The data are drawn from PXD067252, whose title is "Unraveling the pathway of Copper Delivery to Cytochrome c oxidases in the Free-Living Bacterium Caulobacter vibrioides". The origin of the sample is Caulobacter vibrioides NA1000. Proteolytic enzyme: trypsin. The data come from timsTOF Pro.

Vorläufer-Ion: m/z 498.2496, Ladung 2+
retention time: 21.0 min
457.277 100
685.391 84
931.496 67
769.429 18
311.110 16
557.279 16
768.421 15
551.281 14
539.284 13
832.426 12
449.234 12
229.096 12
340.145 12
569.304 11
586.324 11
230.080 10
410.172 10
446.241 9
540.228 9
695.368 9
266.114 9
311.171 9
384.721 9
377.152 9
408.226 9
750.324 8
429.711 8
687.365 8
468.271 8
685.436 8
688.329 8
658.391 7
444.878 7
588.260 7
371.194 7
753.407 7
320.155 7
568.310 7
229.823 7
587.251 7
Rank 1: YM[Oxidation]VEPNVK
Probability: 0.99
Runners-up: n/a
PTMs: oxidation on M2
Calculated mass: 994.4794 Da
Share of listed intensity explained: 44%
Backbone bonds with an ion: 5 of 7
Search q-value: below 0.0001
Protein's organism: Caulobacter vibrioides
Precursor neutral mass: 994.485 Da
Order not shown by the fragments: P5-N6, V7-K8
Marked peaks: 457.277 is y4, 586.324 is y5, 685.391 is y6, 832.426 is y7, 311.110 is b2, 410.172 is b3, 750.324 is b6, 568.310 is y5-H2O, 569.304 is y5-NH3, 311.171 is int(PNV)